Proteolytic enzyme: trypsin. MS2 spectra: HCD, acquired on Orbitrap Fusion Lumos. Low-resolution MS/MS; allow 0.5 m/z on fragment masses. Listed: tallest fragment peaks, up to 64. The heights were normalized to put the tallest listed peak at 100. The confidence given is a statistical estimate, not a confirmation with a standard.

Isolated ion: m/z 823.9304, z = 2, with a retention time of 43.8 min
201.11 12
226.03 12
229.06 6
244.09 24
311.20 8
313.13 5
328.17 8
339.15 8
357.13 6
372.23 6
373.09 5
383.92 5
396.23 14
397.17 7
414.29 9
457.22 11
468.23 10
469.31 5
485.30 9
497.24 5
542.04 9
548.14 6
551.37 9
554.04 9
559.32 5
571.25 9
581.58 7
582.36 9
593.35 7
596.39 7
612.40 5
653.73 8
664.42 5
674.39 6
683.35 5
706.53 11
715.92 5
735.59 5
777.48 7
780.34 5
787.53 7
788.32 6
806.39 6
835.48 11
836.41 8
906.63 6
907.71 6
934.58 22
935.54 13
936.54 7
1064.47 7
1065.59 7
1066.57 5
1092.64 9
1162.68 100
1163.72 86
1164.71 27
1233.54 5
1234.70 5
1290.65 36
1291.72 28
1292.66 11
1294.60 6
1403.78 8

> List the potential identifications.
#1 ENIGAPMVEIFSAIR [0.99]

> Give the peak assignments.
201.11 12 ?
226.03 12 b2-H2O
229.06 6 ?
244.09 24 b2
311.20 8 ?
313.13 5 ?
328.17 8 ?
339.15 8 b3-H2O
357.13 6 b3
372.23 6 ?
373.09 5 ?
383.92 5 ?
396.23 14 b4-H2O
397.17 7 ?
414.29 9 b4
457.22 11 a5
468.23 10 b5-NH3
469.31 5 ?
485.30 9 b5
497.24 5 ?
542.04 9 ?
548.14 6 ?
551.37 9 ?
554.04 9 ?
559.32 5 ?
571.25 9 ?
581.58 7 ?
582.36 9 b6
593.35 7 y5
596.39 7 ?
612.40 5 ?
653.73 8 ?
664.42 5 ?
674.39 6 ?
683.35 5 ?
706.53 11 y6
715.92 5 ?
735.59 5 ?
777.48 7 ?
780.34 5 ?
787.53 7 ?
788.32 6 ?
806.39 6 ?
835.48 11 y7
836.41 8 ?
906.63 6 ?
907.71 6 ?
934.58 22 y8
935.54 13 y8 13C
936.54 7 ?
1064.47 7 ?
1065.59 7 y9
1066.57 5 y9 13C
1092.64 9 ?
1162.68 100 y10
1163.72 86 y10 13C
1164.71 27 ?
1233.54 5 ?
1234.70 5 ?
1290.65 36 y12
1291.72 28 y12 13C
1292.66 11 ?
1294.60 6 ?
1403.78 8 y13

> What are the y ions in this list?
y5, y6, y7, y8, y9, y10, y12 and y13.